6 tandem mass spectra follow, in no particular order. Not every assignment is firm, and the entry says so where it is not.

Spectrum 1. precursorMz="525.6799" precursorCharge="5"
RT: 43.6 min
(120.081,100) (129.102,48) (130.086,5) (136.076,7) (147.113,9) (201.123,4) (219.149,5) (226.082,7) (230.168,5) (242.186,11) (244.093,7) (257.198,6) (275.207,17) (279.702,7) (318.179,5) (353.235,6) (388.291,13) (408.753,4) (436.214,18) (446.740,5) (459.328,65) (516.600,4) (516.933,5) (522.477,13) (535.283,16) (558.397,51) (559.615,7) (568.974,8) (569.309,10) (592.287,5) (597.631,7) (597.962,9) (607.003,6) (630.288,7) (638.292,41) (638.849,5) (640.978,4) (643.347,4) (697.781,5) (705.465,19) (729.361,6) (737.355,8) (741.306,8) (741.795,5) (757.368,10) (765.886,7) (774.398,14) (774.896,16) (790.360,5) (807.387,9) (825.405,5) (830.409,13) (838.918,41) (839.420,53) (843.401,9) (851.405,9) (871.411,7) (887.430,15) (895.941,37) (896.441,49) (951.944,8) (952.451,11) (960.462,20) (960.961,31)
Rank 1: (+42.01)-KKYEEEVSLRATAENEFVALKK
Reliability: probable
Order not fixed by the main ion series: K1-A13
Fragment matches: y1 at 147.113 | y2 at 275.207 | y3 at 388.291 | y4 at 459.328 | y4(2+) at 230.168 | y5 at 558.397 | y5(2+) at 279.702 | y6 at 705.465 | y6(2+) at 353.235 | b13(2+) at 774.398 | b13(3+) at 516.600 | b14(2+) at 838.918 | b14(3+) at 559.615 | b15(2+) at 895.941 | b15(3+) at 597.631 | b16(2+) at 960.462 | y1-H2O at 129.102 | y1-NH3 at 130.086 | y2-H2O at 257.198 | y7-H2O(2+) at 408.753 | b13-NH3(2+) at 765.886 | b14-NH3(2+) at 830.409 | b15-NH3(2+) at 887.430 | b16-NH3(2+) at 951.944 | internal SL at 201.123 | internal EN-H2O at 226.082 | internal LK at 242.186 | internal EN at 244.093 | internal FVA at 318.179 | imm. F at 120.081 | imm. Y at 136.076 | b13(3+) M+1 at 516.933 | b15(3+) M+1 at 597.962 | b13(2+) M+1 at 774.896 | b14(2+) M+1 at 839.420 | b15(2+) M+1 at 896.441 | b16-NH3(2+) M+1 at 952.451 | b16(2+) M+1 at 960.961

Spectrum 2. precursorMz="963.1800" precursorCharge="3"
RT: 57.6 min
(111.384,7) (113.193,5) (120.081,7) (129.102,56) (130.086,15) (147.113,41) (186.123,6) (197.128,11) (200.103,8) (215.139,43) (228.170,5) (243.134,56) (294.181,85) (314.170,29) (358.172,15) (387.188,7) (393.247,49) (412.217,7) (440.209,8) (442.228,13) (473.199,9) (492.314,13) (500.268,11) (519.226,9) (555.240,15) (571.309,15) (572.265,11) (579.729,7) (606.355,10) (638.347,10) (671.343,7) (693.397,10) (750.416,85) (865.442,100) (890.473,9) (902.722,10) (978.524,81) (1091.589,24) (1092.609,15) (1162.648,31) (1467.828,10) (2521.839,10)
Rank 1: LEAQLTENN(+0.98)IVKEELALLDGSNVVFK
Reliability: uncertain
Other candidates: LEAQLTEN(+0.98)NIVKEELALLDGSNVVFK - uncertain
Fragment matches (first sequence): y1 at 147.113 | y2 at 294.181 | y3 at 393.247 | y3(2+) at 197.128 | y4 at 492.314 | y5 at 606.355 | y6 at 693.397 | y7 at 750.416 | y8 at 865.442 | y9 at 978.524 | y11 at 1162.648 | b2 at 243.134 | b3 at 314.170 | b4 at 442.228 | y1-H2O at 129.102 | y1-NH3 at 130.086 | b6-H2O at 638.347 | a2 at 215.139 | internal AQ at 200.103 | internal VK at 228.170 | internal GSNV at 358.172 | internal KEE at 387.188 | internal KEEL at 500.268 | imm. F at 120.081

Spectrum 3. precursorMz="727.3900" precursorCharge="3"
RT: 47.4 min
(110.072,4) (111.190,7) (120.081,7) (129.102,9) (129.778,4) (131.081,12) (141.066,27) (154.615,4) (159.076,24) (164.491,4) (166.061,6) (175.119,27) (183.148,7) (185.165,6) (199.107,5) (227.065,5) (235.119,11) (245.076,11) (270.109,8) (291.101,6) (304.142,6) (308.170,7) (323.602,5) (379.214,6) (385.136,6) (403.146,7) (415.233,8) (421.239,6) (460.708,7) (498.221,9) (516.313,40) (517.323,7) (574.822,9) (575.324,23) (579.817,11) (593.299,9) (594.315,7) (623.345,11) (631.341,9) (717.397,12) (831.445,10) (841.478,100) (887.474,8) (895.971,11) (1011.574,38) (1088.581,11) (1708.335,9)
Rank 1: (+42.01)-IRGTSYQSPHGIPIDLLDR
Reliability: probable
Order not fixed by the main ion series: I1-S8, G11-I12, P13-I14, L16-D18
Fragment matches: y1 at 175.119 | y4 at 516.313 | y5 at 631.341 | y7 at 841.478 | y7(2+) at 421.239 | y9 at 1011.574 | y10(2+) at 574.822 | y11(2+) at 623.345 | internal GT-CO at 131.081 | internal GT-H2O at 141.066 | internal GT at 159.076 | internal PH at 235.119 | internal HGI at 308.170 | imm. H at 110.072

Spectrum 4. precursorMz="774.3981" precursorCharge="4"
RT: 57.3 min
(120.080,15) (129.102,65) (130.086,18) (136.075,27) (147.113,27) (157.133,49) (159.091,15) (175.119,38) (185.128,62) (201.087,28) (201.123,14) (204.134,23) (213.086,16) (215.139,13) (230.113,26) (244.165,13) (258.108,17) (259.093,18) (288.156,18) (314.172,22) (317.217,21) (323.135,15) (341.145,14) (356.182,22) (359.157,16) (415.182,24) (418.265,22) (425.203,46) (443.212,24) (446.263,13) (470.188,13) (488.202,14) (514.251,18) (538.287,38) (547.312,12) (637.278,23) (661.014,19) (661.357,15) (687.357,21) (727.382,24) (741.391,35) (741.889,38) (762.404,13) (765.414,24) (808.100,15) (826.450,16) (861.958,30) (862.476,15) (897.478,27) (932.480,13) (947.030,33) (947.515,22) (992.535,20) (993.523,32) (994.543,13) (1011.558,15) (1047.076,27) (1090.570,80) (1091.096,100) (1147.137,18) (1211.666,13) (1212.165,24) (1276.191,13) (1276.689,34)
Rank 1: LAETQEEISAEVAAKAERVHELNEEIGK at M+1
Reliability: probable
Order not fixed by the main ion series: L1-A2, T4-E6, E7-I8, S9-V12, A16-N23
Fragment matches: y1 at 147.113 | y2 at 204.134 | y3 at 317.217 | y4 at 446.263 | y5(2+) at 288.156 | y13(2+) at 762.404 | y14(2+) at 826.450 | y15(2+) at 861.958 | y16(2+) at 897.478 | y20(2+) at 1090.570 | y20(3+) at 727.382 | y22(3+) at 808.100 | b2 at 185.128 | b3 at 314.172 | y1-H2O at 129.102 | y1-NH3 at 130.086 | a2 at 157.133 | internal ETQ-H2O at 341.145 | internal ETQ at 359.157 | internal ETQE at 488.202

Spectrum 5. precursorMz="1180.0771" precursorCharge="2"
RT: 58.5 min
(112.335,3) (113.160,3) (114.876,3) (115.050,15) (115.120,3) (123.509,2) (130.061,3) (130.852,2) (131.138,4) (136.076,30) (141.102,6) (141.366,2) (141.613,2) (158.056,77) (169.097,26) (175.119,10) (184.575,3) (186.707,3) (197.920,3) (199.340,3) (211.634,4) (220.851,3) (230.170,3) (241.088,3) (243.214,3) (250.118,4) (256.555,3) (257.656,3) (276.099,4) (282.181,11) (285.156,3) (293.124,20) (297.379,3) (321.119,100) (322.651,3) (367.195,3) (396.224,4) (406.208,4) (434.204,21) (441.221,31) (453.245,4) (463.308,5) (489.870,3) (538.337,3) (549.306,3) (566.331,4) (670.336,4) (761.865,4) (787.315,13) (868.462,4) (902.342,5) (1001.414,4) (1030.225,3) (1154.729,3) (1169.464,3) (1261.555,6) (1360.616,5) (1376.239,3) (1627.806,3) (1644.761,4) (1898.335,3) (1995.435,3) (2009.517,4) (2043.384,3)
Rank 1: (+43.01)-NYLPAINGIVFLVDC(+57.02)ADHER
Reliability: secure
Order not fixed by the main ion series: P4-V10, F11-L12, C15-D17, H18-E19
Fragment matches: y1 at 175.119 | y3 at 441.221 | y6 at 787.315 | y7 at 902.342 | y8 at 1001.414 | y10 at 1261.555 | b1 at 158.056 | b2 at 321.119 | b3 at 434.204 | a1 at 130.061 | a2 at 293.124 | a3 at 406.208 | internal PA-CO at 141.102 | internal PA at 169.097 | internal LPA at 282.181 | internal ING at 285.156 | internal PAIN at 396.224 | internal PAING at 453.245 | internal PAINGI at 566.331 | imm. Y at 136.076

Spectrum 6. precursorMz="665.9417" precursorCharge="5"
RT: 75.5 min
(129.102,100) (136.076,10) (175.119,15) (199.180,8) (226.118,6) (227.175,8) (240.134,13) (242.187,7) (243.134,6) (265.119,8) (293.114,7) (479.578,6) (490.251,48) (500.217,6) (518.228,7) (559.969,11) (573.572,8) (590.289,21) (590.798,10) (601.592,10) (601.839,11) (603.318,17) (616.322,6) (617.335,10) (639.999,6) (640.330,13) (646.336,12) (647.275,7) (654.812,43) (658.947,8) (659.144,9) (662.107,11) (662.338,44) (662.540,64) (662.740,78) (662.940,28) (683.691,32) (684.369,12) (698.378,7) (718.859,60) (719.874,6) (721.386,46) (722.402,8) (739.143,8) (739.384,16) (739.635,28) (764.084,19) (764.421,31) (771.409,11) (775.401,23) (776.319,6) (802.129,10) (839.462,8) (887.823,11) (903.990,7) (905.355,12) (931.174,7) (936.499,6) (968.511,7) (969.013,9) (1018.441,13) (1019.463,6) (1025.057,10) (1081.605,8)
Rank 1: EDKYEEEIKLLEEKLKEAETRAEFAER
Reliability: probable
Order not fixed by the main ion series: E1-I8, L11-E13, A18-E19, T20-E26
Fragment matches: y1 at 175.119 | y8(2+) at 490.251 | y10(2+) at 590.289 | y11(2+) at 654.812 | y12(2+) at 718.859 | y12(3+) at 479.578 | y13(2+) at 775.401 | y14(3+) at 559.969 | y17(3+) at 683.691 | y18(3+) at 721.386 | y19(3+) at 764.084 | b4-H2O at 518.228 | b7-H2O at 905.355 | b8-H2O at 1018.441 | p-H2O(5+) at 662.338 | p-NH3(5+) at 662.540 | internal LL-CO at 199.180 | internal LL at 227.175 | internal IK at 242.187 | internal EI at 243.134 | internal YE-CO at 265.119 | internal YE at 293.114 | imm. Y at 136.076 | p-NH3(5+) M+1 at 662.740 | p-NH3(5+) M+2 at 662.940 | y19(3+) M+1 at 764.421

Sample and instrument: This sample is of Homo sapiens origin. The digesting enzyme was trypsin. Ion dissociation was performed by HCD.